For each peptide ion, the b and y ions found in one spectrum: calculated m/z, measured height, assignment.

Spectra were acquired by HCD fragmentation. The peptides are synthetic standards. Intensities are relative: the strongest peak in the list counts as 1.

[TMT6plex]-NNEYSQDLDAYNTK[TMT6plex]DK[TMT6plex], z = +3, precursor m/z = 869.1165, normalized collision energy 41
344.2131  0.39 b1
376.2757  1.00 y1
424.7839  0.04 y3++
458.2561  0.35 b2
475.3078  0.09 y4++
491.3027  0.26 y2
532.3292  0.09 y5++
587.2986  0.88 b3
613.8609  0.09 y6++
649.3795  0.28 y7++
706.8929  0.03 y8++
750.3620  0.41 b4
763.4349  0.08 y9++
820.9484  0.01 y10++
837.3940  0.18 b5
848.5605  0.08 y3
928.4937  0.02 y12++
949.6083  0.06 y4
965.4526  0.09 b6
1080.4795  0.29 b7
1115.5369  0.03 b15++
1193.5636  0.03 b8
1297.7516  0.04 y7
1308.5906  0.13 b9
1379.6277  0.03 b10
1412.7786  0.02 y8

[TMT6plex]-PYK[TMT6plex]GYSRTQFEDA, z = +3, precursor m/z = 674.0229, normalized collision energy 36
205.0819  1.00 y2
424.2757  0.50 b3++
452.7865  0.75 b4++
490.2863  0.33 b2
534.3181  0.75 b5++
577.8342  0.58 b6++
655.8847  0.50 b7++
706.4086  0.42 b8++
765.8911  0.42 y11++
847.4228  0.50 y12++
908.4933  0.33 b11++
1173.5171  0.58 y10

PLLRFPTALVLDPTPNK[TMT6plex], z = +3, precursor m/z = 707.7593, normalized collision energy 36
211.1441  0.06 b2
294.1894  0.35 y3++
344.7132  0.04 y4++
376.2757  0.31 y1
393.2396  0.06 y5++
413.2527  0.04 b7++
448.7713  0.20 b8++
480.3293  0.04 b4
490.3187  0.19 y2
505.3133  0.15 b9++
554.8475  0.04 b10++
587.3714  1.00 y3
627.3977  0.04 b5
688.4191  0.13 y4
699.4137  0.06 y11++
785.4719  0.63 y5
825.4981  0.06 b7
896.5353  0.35 b8
899.5248  0.04 y14++
900.4988  0.11 y6
1009.6193  0.41 b9
1013.5829  0.06 y7
1108.6877  0.19 b10
1221.7719  0.07 b11
1336.7987  0.41 b12